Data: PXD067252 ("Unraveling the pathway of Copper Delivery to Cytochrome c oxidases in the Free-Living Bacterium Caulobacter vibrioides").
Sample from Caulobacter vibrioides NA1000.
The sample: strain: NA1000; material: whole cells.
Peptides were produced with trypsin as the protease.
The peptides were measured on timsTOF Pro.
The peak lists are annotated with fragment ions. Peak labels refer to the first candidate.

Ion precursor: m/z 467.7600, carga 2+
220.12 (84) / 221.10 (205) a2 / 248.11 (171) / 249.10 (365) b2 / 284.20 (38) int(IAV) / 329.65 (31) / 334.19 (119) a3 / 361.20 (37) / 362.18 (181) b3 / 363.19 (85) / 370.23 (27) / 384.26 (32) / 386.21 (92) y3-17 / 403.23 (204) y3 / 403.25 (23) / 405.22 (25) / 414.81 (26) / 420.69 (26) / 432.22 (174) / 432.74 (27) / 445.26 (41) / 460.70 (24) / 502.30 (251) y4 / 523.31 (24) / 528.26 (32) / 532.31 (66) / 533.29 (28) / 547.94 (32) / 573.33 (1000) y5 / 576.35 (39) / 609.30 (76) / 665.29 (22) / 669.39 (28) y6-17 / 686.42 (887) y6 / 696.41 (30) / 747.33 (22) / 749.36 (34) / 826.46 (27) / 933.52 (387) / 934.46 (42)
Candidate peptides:
1. [Gln->pyro-Glu]-QHIAVLDR - 0.99
Precursor mass error: +2.4 ppm | From protein: non-reducing end alpha-L-arabinofuranosidase (abfA, A0A0H3C6Q9) | Location: 300-307 | Organism: Caulobacter vibrioides | Precursor neutral mass: 933.505 Da | Order not fixed by the main ion series: Q1-H2, L6-R8